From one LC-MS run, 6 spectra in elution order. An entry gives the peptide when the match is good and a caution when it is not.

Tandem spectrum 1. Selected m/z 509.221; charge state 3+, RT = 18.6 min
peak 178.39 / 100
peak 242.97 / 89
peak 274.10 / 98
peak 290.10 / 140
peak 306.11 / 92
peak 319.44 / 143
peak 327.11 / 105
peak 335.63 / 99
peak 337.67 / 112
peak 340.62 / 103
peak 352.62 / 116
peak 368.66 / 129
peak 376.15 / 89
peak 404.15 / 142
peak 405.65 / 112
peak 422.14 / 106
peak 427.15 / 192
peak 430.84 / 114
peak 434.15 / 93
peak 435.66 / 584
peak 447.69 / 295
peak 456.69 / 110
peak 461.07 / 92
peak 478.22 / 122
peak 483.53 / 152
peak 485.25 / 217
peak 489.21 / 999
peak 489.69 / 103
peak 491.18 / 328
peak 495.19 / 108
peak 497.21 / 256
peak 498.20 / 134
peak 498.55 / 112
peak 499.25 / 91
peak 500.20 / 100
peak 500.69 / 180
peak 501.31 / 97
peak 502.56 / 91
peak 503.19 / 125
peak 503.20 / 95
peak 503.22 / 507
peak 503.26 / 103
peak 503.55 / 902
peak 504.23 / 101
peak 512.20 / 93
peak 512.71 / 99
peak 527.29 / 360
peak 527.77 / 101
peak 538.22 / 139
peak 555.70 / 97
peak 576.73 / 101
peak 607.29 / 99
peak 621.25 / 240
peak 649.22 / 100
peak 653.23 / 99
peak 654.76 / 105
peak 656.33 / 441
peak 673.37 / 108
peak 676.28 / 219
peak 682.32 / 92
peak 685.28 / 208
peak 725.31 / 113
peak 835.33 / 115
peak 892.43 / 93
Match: RQLEEAEEEAQR and a calcium ion in place of two protons (+37.947 Da), position not fixed by the fragments
Posterior probability: 90%
Next best: none found
Organism: Homo sapiens
Assigned peaks:
peak 178.39 / 100 none
peak 242.97 / 89 none
peak 274.10 / 98 none
peak 290.10 / 140 none
peak 306.11 / 92 none
peak 319.44 / 143 none
peak 327.11 / 105 none
peak 335.63 / 99 none
peak 337.67 / 112 none
peak 340.62 / 103 none
peak 352.62 / 116 none
peak 368.66 / 129 none
peak 376.15 / 89 none
peak 404.15 / 142 none
peak 405.65 / 112 none
peak 422.14 / 106 none
peak 427.15 / 192 y7-NH3^2
peak 430.84 / 114 none
peak 434.15 / 93 none
peak 435.66 / 584 y7^2
peak 447.69 / 295 b7^2
peak 456.69 / 110 none
peak 461.07 / 92 none
peak 478.22 / 122 none
peak 483.53 / 152 none
peak 485.25 / 217 y4-H2O
peak 489.21 / 999 none
peak 489.69 / 103 none
peak 491.18 / 328 y8-H2O^2
peak 495.19 / 108 none
peak 497.21 / 256 none
peak 498.20 / 134 none
peak 498.55 / 112 none
peak 499.25 / 91 none
peak 500.20 / 100 none
peak 500.69 / 180 none
peak 501.31 / 97 none
peak 502.56 / 91 none
peak 503.19 / 125 none
peak 503.20 / 95 b8-H2O^2
peak 503.22 / 507 parent-H2O^3
peak 503.26 / 103 y4
peak 503.55 / 902 parent-NH3^3
peak 504.23 / 101 none
peak 512.20 / 93 b8^2
peak 512.71 / 99 none
peak 527.29 / 360 b4
peak 527.77 / 101 none
peak 538.22 / 139 none
peak 555.70 / 97 y9-H2O^2
peak 576.73 / 101 b9^2
peak 607.29 / 99 none
peak 621.25 / 240 y10^2
peak 649.22 / 100 none
peak 653.23 / 99 none
peak 654.76 / 105 none
peak 656.33 / 441 b5
peak 673.37 / 108 none
peak 676.28 / 219 b11^2
peak 682.32 / 92 none
peak 685.28 / 208 y11^2
peak 725.31 / 113 none
peak 835.33 / 115 none
peak 892.43 / 93 none

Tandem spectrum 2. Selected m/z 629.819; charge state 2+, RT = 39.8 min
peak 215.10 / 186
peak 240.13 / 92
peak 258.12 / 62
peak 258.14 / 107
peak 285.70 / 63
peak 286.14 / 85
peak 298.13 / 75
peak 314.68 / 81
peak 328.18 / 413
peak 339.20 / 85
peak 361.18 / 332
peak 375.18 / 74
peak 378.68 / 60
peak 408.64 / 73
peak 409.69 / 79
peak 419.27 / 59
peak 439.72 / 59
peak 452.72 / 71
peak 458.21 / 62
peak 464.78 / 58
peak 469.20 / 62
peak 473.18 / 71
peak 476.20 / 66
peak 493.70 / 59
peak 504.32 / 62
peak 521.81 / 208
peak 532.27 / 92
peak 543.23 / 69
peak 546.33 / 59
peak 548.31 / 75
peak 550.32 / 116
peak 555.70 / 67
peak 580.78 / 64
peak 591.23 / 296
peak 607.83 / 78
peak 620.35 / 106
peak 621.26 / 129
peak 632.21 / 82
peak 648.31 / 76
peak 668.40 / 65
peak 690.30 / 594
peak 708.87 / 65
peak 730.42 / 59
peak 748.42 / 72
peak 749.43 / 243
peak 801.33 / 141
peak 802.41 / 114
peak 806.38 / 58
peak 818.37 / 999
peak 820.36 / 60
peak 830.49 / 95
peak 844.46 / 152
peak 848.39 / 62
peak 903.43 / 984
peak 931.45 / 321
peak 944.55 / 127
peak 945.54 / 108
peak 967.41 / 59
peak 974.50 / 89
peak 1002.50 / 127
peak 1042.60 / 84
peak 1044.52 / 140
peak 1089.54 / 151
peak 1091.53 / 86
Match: DVLLQVDDE(+57.02)R
Posterior probability: 70%
Next best: none found
Assigned peaks:
peak 215.10 / 186 b2
peak 240.13 / 92 none
peak 258.12 / 62 none
peak 258.14 / 107 none
peak 285.70 / 63 none
peak 286.14 / 85 none
peak 298.13 / 75 none
peak 314.68 / 81 none
peak 328.18 / 413 b3
peak 339.20 / 85 none
peak 361.18 / 332 y2
peak 375.18 / 74 none
peak 378.68 / 60 none
peak 408.64 / 73 none
peak 409.69 / 79 y6^2
peak 419.27 / 59 none
peak 439.72 / 59 none
peak 452.72 / 71 none
peak 458.21 / 62 none
peak 464.78 / 58 none
peak 469.20 / 62 none
peak 473.18 / 71 none
peak 476.20 / 66 y3
peak 493.70 / 59 none
peak 504.32 / 62 none
peak 521.81 / 208 none
peak 532.27 / 92 none
peak 543.23 / 69 none
peak 546.33 / 59 none
peak 548.31 / 75 none
peak 550.32 / 116 none
peak 555.70 / 67 none
peak 580.78 / 64 none
peak 591.23 / 296 y4
peak 607.83 / 78 none
peak 620.35 / 106 none
peak 621.26 / 129 none
peak 632.21 / 82 none
peak 648.31 / 76 none
peak 668.40 / 65 b6
peak 690.30 / 594 y5
peak 708.87 / 65 none
peak 730.42 / 59 none
peak 748.42 / 72 none
peak 749.43 / 243 none
peak 801.33 / 141 y6-NH3
peak 802.41 / 114 none
peak 806.38 / 58 none
peak 818.37 / 999 y6
peak 820.36 / 60 none
peak 830.49 / 95 none
peak 844.46 / 152 none
peak 848.39 / 62 none
peak 903.43 / 984 none
peak 931.45 / 321 y7
peak 944.55 / 127 none
peak 945.54 / 108 none
peak 967.41 / 59 none
peak 974.50 / 89 none
peak 1002.50 / 127 none
peak 1042.60 / 84 none
peak 1044.52 / 140 y8
peak 1089.54 / 151 none
peak 1091.53 / 86 none

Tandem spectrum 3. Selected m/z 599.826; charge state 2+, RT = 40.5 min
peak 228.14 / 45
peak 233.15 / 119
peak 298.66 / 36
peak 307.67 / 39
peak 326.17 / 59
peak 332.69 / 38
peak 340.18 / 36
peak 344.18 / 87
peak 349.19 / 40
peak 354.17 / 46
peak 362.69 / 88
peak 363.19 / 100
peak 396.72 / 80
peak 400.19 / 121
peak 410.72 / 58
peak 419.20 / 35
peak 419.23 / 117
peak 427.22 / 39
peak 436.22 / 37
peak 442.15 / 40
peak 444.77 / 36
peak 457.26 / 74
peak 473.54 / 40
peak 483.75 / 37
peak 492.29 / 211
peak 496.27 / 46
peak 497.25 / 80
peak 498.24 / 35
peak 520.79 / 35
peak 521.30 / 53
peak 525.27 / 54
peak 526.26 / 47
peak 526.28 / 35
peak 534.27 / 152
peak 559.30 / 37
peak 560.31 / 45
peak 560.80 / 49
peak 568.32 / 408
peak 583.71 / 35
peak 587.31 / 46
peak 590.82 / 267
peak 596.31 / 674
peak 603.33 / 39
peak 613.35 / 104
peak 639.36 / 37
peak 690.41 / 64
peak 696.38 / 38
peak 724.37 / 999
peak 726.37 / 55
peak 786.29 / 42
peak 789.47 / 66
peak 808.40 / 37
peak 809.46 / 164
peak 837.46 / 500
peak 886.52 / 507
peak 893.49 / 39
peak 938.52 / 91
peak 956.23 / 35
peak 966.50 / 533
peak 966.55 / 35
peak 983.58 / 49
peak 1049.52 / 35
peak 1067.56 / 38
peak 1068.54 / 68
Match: NREPVQLETL
Posterior probability: 99%
Next best: none found
Monoisotopic mass: 1197.6354 Da
Organism: Homo sapiens
Cleavage: one end was not made by the enzyme
Assigned peaks:
peak 228.14 / 45 none
peak 233.15 / 119 y2
peak 298.66 / 36 b5^2
peak 307.67 / 39 none
peak 326.17 / 59 int EPV
peak 332.69 / 38 none
peak 340.18 / 36 none
peak 344.18 / 87 y3-H2O
peak 349.19 / 40 none
peak 354.17 / 46 none
peak 362.69 / 88 b6^2
peak 363.19 / 100 none
peak 396.72 / 80 none
peak 400.19 / 121 b3
peak 410.72 / 58 b7-NH3^2
peak 419.20 / 35 none
peak 419.23 / 117 b7^2
peak 427.22 / 39 none
peak 436.22 / 37 none
peak 442.15 / 40 none
peak 444.77 / 36 none
peak 457.26 / 74 y4-H2O
peak 473.54 / 40 none
peak 483.75 / 37 b8^2
peak 492.29 / 211 none
peak 496.27 / 46 none
peak 497.25 / 80 b4
peak 498.24 / 35 none
peak 520.79 / 35 none
peak 521.30 / 53 none
peak 525.27 / 54 b9-H2O^2
peak 526.26 / 47 none
peak 526.28 / 35 none
peak 534.27 / 152 b9^2
peak 559.30 / 37 none
peak 560.31 / 45 none
peak 560.80 / 49 none
peak 568.32 / 408 a5
peak 583.71 / 35 none
peak 587.31 / 46 none
peak 590.82 / 267 parent-H2O^2
peak 596.31 / 674 b5
peak 603.33 / 39 y5
peak 613.35 / 104 none
peak 639.36 / 37 none
peak 690.41 / 64 none
peak 696.38 / 38 none
peak 724.37 / 999 b6
peak 726.37 / 55 none
peak 786.29 / 42 none
peak 789.47 / 66 none
peak 808.40 / 37 none
peak 809.46 / 164 a7
peak 837.46 / 500 b7
peak 886.52 / 507 none
peak 893.49 / 39 none
peak 938.52 / 91 none
peak 956.23 / 35 none
peak 966.50 / 533 b8
peak 966.55 / 35 none
peak 983.58 / 49 none
peak 1049.52 / 35 b9-H2O
peak 1067.56 / 38 b9
peak 1068.54 / 68 none

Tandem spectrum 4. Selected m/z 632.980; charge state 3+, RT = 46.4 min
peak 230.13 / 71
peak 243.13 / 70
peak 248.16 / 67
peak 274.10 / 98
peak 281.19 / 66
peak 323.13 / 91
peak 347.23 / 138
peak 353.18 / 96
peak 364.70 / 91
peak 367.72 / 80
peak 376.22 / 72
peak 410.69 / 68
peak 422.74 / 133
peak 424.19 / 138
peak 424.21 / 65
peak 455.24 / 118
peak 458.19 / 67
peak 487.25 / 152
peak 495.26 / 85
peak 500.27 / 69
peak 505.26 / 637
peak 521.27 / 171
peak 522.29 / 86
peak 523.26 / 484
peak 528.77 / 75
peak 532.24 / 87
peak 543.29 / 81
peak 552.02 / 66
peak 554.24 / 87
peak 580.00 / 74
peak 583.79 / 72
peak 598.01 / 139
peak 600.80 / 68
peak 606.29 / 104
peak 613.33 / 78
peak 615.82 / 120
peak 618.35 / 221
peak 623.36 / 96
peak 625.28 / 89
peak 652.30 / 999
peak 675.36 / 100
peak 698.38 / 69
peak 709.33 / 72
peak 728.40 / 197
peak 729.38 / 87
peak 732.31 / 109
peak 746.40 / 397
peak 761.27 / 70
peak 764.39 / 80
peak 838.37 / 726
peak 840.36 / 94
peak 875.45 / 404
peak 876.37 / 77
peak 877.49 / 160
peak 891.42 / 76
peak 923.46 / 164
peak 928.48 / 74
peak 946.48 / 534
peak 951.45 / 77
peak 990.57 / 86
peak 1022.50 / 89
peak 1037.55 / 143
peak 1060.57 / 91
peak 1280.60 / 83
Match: HSQAVEE(+57.02)LAEQLEQTK
Posterior probability: 60%
Next best: HSQAVE(+57.02)ELAEQLEQTK, probability 15%
Assigned peaks (best match):
peak 230.13 / 71 none
peak 243.13 / 70 none
peak 248.16 / 67 y2
peak 274.10 / 98 none
peak 281.19 / 66 none
peak 323.13 / 91 none
peak 347.23 / 138 none
peak 353.18 / 96 none
peak 364.70 / 91 y6-H2O^2
peak 367.72 / 80 none
peak 376.22 / 72 y3
peak 410.69 / 68 b7-H2O^2
peak 422.74 / 133 none
peak 424.19 / 138 b4
peak 424.21 / 65 none
peak 455.24 / 118 none
peak 458.19 / 67 none
peak 487.25 / 152 y4-H2O
peak 495.26 / 85 none
peak 500.27 / 69 none
peak 505.26 / 637 y4
peak 521.27 / 171 y9-H2O^2
peak 522.29 / 86 none
peak 523.26 / 484 b5
peak 528.77 / 75 none
peak 532.24 / 87 none
peak 543.29 / 81 none
peak 552.02 / 66 none
peak 554.24 / 87 none
peak 580.00 / 74 none
peak 583.79 / 72 none
peak 598.01 / 139 none
peak 600.80 / 68 none
peak 606.29 / 104 none
peak 613.33 / 78 none
peak 615.82 / 120 none
peak 618.35 / 221 y5
peak 623.36 / 96 none
peak 625.28 / 89 none
peak 652.30 / 999 b6
peak 675.36 / 100 none
peak 698.38 / 69 none
peak 709.33 / 72 none
peak 728.40 / 197 y6-H2O
peak 729.38 / 87 y6-NH3
peak 732.31 / 109 none
peak 746.40 / 397 y6
peak 761.27 / 70 none
peak 764.39 / 80 none
peak 838.37 / 726 b7
peak 840.36 / 94 none
peak 875.45 / 404 y7
peak 876.37 / 77 none
peak 877.49 / 160 none
peak 891.42 / 76 none
peak 923.46 / 164 a8
peak 928.48 / 74 y8-H2O
peak 946.48 / 534 y8
peak 951.45 / 77 b8
peak 990.57 / 86 none
peak 1022.50 / 89 b9
peak 1037.55 / 143 none
peak 1060.57 / 91 none
peak 1280.60 / 83 none

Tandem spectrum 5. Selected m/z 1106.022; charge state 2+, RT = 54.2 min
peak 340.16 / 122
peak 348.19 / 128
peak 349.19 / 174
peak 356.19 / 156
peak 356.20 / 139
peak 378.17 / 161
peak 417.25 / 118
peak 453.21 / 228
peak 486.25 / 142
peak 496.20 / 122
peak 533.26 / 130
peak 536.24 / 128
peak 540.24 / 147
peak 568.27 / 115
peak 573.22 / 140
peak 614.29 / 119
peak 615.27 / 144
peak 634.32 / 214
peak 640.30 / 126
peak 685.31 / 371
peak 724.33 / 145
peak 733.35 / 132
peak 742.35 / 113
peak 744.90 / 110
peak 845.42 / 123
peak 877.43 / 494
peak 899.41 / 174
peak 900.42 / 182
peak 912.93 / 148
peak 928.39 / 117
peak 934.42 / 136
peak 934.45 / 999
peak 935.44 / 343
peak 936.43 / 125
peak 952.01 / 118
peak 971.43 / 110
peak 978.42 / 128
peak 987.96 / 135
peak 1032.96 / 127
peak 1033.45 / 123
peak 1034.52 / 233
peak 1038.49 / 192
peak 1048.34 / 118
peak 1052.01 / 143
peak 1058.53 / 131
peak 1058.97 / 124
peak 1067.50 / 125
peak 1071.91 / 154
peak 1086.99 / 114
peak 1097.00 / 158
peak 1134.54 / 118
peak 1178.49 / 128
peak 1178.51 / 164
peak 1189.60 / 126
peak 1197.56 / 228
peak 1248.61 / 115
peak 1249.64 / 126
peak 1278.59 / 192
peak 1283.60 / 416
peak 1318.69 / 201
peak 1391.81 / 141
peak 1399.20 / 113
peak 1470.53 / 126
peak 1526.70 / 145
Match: (+57.02)-GQIEEAGWSYVGGWTGQGGSK
Posterior probability: 40%
Next best: none found
Assigned peaks:
peak 340.16 / 122 none
peak 348.19 / 128 y4
peak 349.19 / 174 none
peak 356.19 / 156 none
peak 356.20 / 139 b3
peak 378.17 / 161 none
peak 417.25 / 118 none
peak 453.21 / 228 none
peak 486.25 / 142 none
peak 496.20 / 122 none
peak 533.26 / 130 y6
peak 536.24 / 128 none
peak 540.24 / 147 none
peak 568.27 / 115 none
peak 573.22 / 140 none
peak 614.29 / 119 b5
peak 615.27 / 144 none
peak 634.32 / 214 y7
peak 640.30 / 126 none
peak 685.31 / 371 b6
peak 724.33 / 145 b7-H2O
peak 733.35 / 132 none
peak 742.35 / 113 b7
peak 744.90 / 110 none
peak 845.42 / 123 none
peak 877.43 / 494 y9
peak 899.41 / 174 none
peak 900.42 / 182 none
peak 912.93 / 148 none
peak 928.39 / 117 none
peak 934.42 / 136 none
peak 934.45 / 999 y10
peak 935.44 / 343 none
peak 936.43 / 125 none
peak 952.01 / 118 none
peak 971.43 / 110 none
peak 978.42 / 128 none
peak 987.96 / 135 none
peak 1032.96 / 127 none
peak 1033.45 / 123 none
peak 1034.52 / 233 none
peak 1038.49 / 192 none
peak 1048.34 / 118 none
peak 1052.01 / 143 none
peak 1058.53 / 131 none
peak 1058.97 / 124 none
peak 1067.50 / 125 none
peak 1071.91 / 154 none
peak 1086.99 / 114 none
peak 1097.00 / 158 parent-H2O^2
peak 1134.54 / 118 none
peak 1178.49 / 128 none
peak 1178.51 / 164 b10
peak 1189.60 / 126 none
peak 1197.56 / 228 none
peak 1248.61 / 115 none
peak 1249.64 / 126 none
peak 1278.59 / 192 none
peak 1283.60 / 416 y13
peak 1318.69 / 201 none
peak 1391.81 / 141 none
peak 1399.20 / 113 none
peak 1470.53 / 126 none
peak 1526.70 / 145 y15

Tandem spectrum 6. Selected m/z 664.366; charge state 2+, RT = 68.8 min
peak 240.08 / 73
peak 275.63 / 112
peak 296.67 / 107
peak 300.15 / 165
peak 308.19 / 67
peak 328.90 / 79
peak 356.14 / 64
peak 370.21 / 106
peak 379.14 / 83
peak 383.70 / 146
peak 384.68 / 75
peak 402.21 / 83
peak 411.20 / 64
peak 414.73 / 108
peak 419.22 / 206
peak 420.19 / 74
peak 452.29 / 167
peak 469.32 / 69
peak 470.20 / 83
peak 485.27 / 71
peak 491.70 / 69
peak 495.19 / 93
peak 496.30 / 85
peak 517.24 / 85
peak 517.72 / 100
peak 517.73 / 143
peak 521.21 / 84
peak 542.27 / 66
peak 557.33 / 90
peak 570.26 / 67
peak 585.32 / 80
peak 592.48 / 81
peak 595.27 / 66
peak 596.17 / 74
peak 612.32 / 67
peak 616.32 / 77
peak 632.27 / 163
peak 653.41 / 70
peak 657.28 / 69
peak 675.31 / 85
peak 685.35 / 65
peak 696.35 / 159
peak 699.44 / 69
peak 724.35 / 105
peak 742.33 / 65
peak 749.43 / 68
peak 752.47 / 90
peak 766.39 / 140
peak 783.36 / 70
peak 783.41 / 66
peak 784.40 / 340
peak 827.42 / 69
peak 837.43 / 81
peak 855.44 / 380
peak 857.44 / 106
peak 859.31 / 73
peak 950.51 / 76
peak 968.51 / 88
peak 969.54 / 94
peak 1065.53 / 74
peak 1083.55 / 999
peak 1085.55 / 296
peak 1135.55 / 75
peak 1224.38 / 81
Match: IPAGLC(+57.02)ATAIDIL
Posterior probability: 98%
Next best: none found
Monoisotopic mass: 1326.7217 Da
Organism: Homo sapiens
Cleavage: one end was not made by the enzyme
Assigned peaks:
peak 240.08 / 73 none
peak 275.63 / 112 none
peak 296.67 / 107 none
peak 300.15 / 165 int AID
peak 308.19 / 67 none
peak 328.90 / 79 none
peak 356.14 / 64 none
peak 370.21 / 106 none
peak 379.14 / 83 none
peak 383.70 / 146 none
peak 384.68 / 75 none
peak 402.21 / 83 none
peak 411.20 / 64 none
peak 414.73 / 108 none
peak 419.22 / 206 none
peak 420.19 / 74 none
peak 452.29 / 167 b5
peak 469.32 / 69 none
peak 470.20 / 83 none
peak 485.27 / 71 none
peak 491.70 / 69 none
peak 495.19 / 93 none
peak 496.30 / 85 none
peak 517.24 / 85 none
peak 517.72 / 100 none
peak 517.73 / 143 none
peak 521.21 / 84 none
peak 542.27 / 66 none
peak 557.33 / 90 none
peak 570.26 / 67 none
peak 585.32 / 80 none
peak 592.48 / 81 none
peak 595.27 / 66 none
peak 596.17 / 74 none
peak 612.32 / 67 b6
peak 616.32 / 77 none
peak 632.27 / 163 none
peak 653.41 / 70 none
peak 657.28 / 69 none
peak 675.31 / 85 none
peak 685.35 / 65 none
peak 696.35 / 159 none
peak 699.44 / 69 none
peak 724.35 / 105 none
peak 742.33 / 65 none
peak 749.43 / 68 none
peak 752.47 / 90 none
peak 766.39 / 140 b8-H2O
peak 783.36 / 70 none
peak 783.41 / 66 none
peak 784.40 / 340 b8
peak 827.42 / 69 none
peak 837.43 / 81 b9-H2O
peak 855.44 / 380 b9
peak 857.44 / 106 none
peak 859.31 / 73 none
peak 950.51 / 76 b10-H2O
peak 968.51 / 88 none
peak 969.54 / 94 none
peak 1065.53 / 74 b11-H2O
peak 1083.55 / 999 b11
peak 1085.55 / 296 none
peak 1135.55 / 75 none
peak 1224.38 / 81 none

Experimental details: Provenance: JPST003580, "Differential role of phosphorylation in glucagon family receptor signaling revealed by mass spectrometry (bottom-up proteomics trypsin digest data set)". The specimen is from Homo sapiens. The sample: strain: FreeStyle 293-F; material: cells; treatment: vehicle (DMSO); time: 10 min. The sample was digested using trypsin.